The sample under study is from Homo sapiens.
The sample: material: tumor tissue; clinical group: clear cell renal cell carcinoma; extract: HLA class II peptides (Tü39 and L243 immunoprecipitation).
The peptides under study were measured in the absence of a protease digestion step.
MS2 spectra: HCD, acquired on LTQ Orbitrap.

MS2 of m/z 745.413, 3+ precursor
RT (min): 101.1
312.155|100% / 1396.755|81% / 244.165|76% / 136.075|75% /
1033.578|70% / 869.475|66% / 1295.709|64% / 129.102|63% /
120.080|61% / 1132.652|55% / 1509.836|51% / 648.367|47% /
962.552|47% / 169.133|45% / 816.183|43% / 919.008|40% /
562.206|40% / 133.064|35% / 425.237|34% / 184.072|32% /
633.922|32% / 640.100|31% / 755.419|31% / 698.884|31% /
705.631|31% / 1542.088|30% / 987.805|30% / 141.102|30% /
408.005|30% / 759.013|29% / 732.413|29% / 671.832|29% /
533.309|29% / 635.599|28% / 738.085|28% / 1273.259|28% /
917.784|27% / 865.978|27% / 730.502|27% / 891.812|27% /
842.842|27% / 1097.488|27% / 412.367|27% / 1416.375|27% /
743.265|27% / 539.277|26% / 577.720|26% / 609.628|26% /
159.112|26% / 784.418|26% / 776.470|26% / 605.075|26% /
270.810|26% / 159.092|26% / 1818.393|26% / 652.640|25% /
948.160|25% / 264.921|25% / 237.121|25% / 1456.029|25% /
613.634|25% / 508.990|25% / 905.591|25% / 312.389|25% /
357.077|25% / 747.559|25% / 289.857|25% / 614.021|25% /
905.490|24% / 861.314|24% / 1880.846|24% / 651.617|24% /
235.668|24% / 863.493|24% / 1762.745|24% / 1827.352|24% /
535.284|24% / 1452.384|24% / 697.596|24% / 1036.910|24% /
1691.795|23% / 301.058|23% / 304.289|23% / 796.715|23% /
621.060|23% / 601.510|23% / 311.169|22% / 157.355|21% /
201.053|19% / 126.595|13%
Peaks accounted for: y2 +PK (244.165); y5 +SGF (535.284); y6 +I (648.367); y7 +K (776.470); y8 +W (962.552); y9 +A (1033.578); y10 +V (1132.652); y11 +Y (1295.709); y12 +T (1396.755); y12++ (698.884); y13 +L (1509.836); y13++ (755.419); y15++ +DI (869.475); y16++ +V (919.008); y1-H2O (129.102); a2 (159.112); NPV internal (311.169); PVD internal (312.155); PVDI internal (425.237); F immonium (120.080); Y immonium (136.075); W immonium (159.092)
Putative peptide: VSNPVDILTYVAWKISGFPK [very high]
Modified residues: none; Calculated monoisotopic mass: 2233.2147 Da; Backbone bonds with an ion: 12 of 19; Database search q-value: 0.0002; Protein: L-lactate dehydrogenase A chain (LDHA, P00338); Location: 136-155; Taxon: Homo sapiens; Order not fixed by the main ion series: V1-P4, D6-I7, S16-F18, P19-K20